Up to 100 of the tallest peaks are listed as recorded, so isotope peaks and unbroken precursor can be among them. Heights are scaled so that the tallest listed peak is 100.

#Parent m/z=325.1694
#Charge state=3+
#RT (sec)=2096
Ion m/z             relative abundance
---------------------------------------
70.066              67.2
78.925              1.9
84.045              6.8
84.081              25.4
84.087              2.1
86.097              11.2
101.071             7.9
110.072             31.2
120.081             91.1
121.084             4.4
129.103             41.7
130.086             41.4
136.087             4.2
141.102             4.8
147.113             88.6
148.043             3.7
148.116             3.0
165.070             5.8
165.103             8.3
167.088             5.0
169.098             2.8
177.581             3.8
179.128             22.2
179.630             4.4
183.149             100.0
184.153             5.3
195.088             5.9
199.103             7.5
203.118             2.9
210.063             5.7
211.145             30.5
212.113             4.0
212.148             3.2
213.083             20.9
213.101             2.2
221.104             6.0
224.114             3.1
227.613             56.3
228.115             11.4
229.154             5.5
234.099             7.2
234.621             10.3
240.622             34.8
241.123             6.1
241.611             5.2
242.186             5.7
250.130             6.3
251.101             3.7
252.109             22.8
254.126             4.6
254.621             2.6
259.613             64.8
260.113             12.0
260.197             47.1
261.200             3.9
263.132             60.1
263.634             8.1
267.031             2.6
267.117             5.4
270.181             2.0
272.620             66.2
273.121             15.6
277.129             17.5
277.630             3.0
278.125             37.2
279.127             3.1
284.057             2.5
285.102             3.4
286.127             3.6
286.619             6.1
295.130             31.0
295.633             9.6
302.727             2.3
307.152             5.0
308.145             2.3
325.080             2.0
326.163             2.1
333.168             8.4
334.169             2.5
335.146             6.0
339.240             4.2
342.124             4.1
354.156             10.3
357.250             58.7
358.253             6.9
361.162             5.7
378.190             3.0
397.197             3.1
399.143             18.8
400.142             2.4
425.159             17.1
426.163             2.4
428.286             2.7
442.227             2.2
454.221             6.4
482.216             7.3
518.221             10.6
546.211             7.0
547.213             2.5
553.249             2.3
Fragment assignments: imm P (70.066), imm K-NH3 (84.081), imm L/I (86.097), imm H (110.072), imm F (120.081), imm F 13C (121.084), y1-H2O+ (129.103), y1-NH3+ (130.086), y1+ (147.113), y1+ 13C (148.116), y3++ (179.128), y3++ 13C (179.630), a3+ (224.114), b3-H2O+ (234.099), y2-H2O+ (242.186), b3+ (252.109), y2+ (260.197), y2+ 13C (261.200), b4-CH4SO+ (335.146), y3-H2O+ (339.240), internal GHM[+15.9949] (342.124), y3+ (357.250), y3+ 13C (358.253), b4+ (399.143), b4+ 13C (400.142), y4+ (428.286), b5-CH4SO+ (482.216), a5+ (518.221), b5+ (546.211), b5+ 13C (547.213), b6-CH4SO+ (553.249)
Rank 1: GGHM[+15.9949]FAPLK
How sure: secure, 99%
Close rivals: none in contention
Molecular formula: C44H68N12O11S; Mass error: +1.3 ppm; Explained intensity: 44%; Cleavages seen: 6 of 8; Protein match: Large ribosomal subunit protein uL4 (rpl-4, O02056); Protein positions: 97-105; Organism: Caenorhabditis elegans; Precursor neutral mass: 972.486 Da

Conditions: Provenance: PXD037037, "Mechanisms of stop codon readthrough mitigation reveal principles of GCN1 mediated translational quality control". Species listed for the study: Caenorhabditis elegans and Homo sapiens. For digestion, trypsin was used. Instrument = Q Exactive HF; fragmentation = HCD.